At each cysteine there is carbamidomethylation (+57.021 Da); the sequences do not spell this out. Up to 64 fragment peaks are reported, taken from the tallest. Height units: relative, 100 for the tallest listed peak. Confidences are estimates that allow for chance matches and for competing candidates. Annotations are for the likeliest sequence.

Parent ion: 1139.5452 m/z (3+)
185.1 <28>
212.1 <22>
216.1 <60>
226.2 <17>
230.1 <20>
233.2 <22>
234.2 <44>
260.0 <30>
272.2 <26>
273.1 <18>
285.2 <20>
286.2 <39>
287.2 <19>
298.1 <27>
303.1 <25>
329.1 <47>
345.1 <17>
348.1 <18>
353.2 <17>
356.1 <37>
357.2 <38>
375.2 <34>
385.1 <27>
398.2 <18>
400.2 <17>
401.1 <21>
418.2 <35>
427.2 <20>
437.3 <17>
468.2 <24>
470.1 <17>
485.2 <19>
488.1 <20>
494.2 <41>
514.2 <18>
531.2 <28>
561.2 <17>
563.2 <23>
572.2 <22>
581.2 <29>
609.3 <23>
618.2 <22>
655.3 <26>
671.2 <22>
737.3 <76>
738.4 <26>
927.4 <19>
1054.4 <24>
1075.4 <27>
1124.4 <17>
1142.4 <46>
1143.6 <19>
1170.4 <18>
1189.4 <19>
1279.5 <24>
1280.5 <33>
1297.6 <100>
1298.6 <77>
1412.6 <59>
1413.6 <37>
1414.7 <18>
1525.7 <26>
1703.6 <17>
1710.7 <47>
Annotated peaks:
ion	m/z
y2-H2O	216.1
y2	234.2
b2	303.1
b6^2	353.2
b3-NH3	401.1
b3	418.2
y4	494.2
b4-NH3	514.2
b4	531.2
y5-H2O	563.2
y5	581.2
b5	618.2
y6	737.3
y6 M+1	738.4
y9	1054.4
y10-NH3	1124.4
y12-NH3	1280.5
y12	1297.6
y12 M+1	1298.6
y13	1412.6
y13 M+1	1413.6
y14	1525.7
y17	1710.7
Top hit: [+43.0058]-MKDLSSNTQALTGTNTGGAIDGVSTTDRSPYSK
Est. probability: 35%
Measured neutral mass: 3415.614 Da

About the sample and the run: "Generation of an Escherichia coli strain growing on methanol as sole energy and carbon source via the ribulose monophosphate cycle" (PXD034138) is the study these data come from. Species of origin: Escherichia coli. Experimental condition: material: cells. Cleaved with trypsin. Acquisition was done on Orbitrap Fusion Lumos. Fragment tolerance: 0.5 m/z.